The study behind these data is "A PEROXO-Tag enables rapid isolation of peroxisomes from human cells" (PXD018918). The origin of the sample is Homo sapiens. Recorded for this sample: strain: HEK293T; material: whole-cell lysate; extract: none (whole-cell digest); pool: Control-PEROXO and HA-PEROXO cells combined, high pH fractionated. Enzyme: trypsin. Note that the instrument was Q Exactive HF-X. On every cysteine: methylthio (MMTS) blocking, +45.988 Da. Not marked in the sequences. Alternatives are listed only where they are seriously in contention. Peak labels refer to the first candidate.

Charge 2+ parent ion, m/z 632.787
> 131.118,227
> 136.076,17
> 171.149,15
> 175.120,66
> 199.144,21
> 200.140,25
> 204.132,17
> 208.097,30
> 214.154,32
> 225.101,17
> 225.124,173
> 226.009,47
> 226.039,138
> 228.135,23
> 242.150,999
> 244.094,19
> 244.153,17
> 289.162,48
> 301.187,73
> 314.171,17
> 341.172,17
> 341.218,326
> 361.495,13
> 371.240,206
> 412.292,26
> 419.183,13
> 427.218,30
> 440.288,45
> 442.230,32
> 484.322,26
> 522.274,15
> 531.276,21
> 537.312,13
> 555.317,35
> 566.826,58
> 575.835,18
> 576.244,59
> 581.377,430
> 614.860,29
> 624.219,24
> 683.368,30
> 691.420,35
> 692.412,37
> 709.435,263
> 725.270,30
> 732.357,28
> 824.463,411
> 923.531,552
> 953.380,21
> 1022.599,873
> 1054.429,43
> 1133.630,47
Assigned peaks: 175.120 -> y1+; 289.162 -> y2+; 624.219 -> y5+; 725.270 -> y6+; 953.380 -> y8+; 1054.429 -> y9+; 576.244 -> y10++; 427.218 -> b4+
Possible identities:
1. LPTDLTACDNR, 0.90
Chemical formula: C50H85N15O19S2 | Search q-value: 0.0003 | Source protein: NudC domain-containing protein 1 (NUDCD1, Q96RS6) | Position in protein: 104-114 | Species: Homo sapiens | Order not shown by the fragments: A7-D9